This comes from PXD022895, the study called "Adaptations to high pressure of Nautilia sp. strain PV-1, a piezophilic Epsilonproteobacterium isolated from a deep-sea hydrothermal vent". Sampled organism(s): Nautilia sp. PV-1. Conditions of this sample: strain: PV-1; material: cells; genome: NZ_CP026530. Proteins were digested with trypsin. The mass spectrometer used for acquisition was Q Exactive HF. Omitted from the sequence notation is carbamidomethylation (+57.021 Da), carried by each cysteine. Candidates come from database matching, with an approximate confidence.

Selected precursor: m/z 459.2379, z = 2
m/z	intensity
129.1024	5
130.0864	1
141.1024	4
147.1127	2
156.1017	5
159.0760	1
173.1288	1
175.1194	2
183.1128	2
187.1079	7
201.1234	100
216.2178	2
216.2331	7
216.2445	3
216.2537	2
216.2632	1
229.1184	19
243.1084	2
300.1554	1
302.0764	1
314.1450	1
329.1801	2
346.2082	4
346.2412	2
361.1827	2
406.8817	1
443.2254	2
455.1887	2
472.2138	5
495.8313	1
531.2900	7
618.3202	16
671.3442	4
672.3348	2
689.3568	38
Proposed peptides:
* DIASANQAK	99%
Modifications: none
Chemical formula: C37H64N12O15
Error: -0.2 ppm
Matched intensity: 80%
Backbone bonds with an ion: 5 of 8
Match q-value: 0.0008
Precursor neutral mass: 916.461 Da
Order not shown by the fragments: D1-I2, A5-N6, Q7-A8
Assigned peaks: y1-H2O at 129.10, y1-NH3 at 130.09, y1 at 147.11, int(AS) at 159.08, a2 at 201.12, b2 at 229.12, int(NQ) at 243.11, b3 at 300.16, int(ANQ) at 314.15, y3-NH3 at 329.18, y3 at 346.21, y4-NH3 at 443.23, y5 at 531.29, y6 at 618.32, y7-H2O at 671.34, y7-NH3 at 672.33, y7 at 689.36